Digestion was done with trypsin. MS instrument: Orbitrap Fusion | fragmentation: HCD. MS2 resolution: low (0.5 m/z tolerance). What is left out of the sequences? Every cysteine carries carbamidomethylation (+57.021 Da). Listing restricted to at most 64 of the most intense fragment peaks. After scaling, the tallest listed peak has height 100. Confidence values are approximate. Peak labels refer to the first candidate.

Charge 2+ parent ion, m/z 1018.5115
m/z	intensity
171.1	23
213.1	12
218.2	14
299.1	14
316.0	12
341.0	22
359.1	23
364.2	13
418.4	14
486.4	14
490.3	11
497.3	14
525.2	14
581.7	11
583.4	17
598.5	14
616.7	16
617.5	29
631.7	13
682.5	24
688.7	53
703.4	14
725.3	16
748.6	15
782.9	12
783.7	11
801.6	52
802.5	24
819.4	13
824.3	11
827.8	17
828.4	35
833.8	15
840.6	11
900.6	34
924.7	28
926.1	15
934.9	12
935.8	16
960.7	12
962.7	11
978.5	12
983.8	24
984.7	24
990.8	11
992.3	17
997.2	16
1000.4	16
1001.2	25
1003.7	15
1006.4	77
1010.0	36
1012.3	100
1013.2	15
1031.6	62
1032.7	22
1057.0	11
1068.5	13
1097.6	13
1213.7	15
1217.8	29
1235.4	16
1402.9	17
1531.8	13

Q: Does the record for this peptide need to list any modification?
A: Negative.

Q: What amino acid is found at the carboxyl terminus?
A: Lysine, written K.

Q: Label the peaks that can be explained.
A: b2-H2O+ = 171.1, y2+ = 218.2, y4+ = 418.4, y6+ = 617.5, y7+ = 688.7, b7+ = 748.6, y8+ = 801.6, b8+ = 819.4, y9+ = 900.6, y17++ = 924.7, prec-H2O++ = 1010.0, y10+ = 1031.6, y10+ isotope = 1032.7, y11+ = 1217.8, y13+ = 1402.9, y14+ = 1531.8

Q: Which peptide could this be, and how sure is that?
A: STSTQENAWMVLAAQSLAK
Estimated probability: 99%

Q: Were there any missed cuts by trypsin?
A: No missed cleavages.

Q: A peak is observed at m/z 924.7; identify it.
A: m/z 924.7 is labelled y17++, which refers to the last 17 residues (STQENAWMVLAAQSLAK), charge 2+.